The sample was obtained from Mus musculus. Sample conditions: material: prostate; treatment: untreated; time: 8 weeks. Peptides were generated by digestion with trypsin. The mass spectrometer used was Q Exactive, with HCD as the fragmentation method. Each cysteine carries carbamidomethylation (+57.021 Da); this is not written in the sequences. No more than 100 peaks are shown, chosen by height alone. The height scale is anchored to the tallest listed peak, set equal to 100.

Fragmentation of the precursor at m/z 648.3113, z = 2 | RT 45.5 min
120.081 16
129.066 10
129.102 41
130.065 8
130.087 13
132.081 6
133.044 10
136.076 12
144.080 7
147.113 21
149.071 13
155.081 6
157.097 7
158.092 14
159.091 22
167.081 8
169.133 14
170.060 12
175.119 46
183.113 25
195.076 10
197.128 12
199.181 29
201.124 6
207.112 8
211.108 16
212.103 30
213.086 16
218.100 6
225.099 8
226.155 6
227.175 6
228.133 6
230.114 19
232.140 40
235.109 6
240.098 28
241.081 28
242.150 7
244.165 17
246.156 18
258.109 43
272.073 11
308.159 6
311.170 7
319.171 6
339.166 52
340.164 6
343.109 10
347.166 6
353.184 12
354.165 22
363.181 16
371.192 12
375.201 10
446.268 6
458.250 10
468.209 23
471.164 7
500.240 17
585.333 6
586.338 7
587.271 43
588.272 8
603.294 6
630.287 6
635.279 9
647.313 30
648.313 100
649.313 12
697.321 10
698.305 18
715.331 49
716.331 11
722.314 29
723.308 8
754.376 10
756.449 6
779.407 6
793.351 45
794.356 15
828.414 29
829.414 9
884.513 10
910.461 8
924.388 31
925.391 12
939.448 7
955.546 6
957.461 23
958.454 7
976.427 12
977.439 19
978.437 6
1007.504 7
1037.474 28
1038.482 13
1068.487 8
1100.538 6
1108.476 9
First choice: (-17.03)-QVQEIQSHMGR - 99%
Calculated mass: 1294.6088 Da
Precursor error: -0.6 ppm
Explained intensity: 37%
From protein: Golgi SNAP receptor complex member 2 (Gosr2, O35166)
Residues: 11-21
Neutral mass: 1294.608 Da
Fragment matches: 175.119 [y1 +R] | 232.140 [y2 +G] | 363.181 [y3 +M] | 500.240 [y4 +H] | 587.271 [y5 +S] | 715.331 [y6 +Q] | 828.414 [y7 +I] | 957.461 [y8 +E] | 211.108 [b2 +(-17.03)-QV] | 339.166 [b3 +Q] | 468.209 [b4 +E] | 158.092 [y1-NH3] | 697.321 [y6-H2O] | 698.305 [y6-NH3] | 939.448 [y8-H2O] | 1068.487 [y9-NH3] | 183.113 [a2] | 311.170 [a3] | 648.313 [precursor++] | 353.184 [internal QEI-H2O] | 371.192 [internal QEI] | 588.272 [y5 13C] | 716.331 [y6 13C] | 829.414 [y7 13C]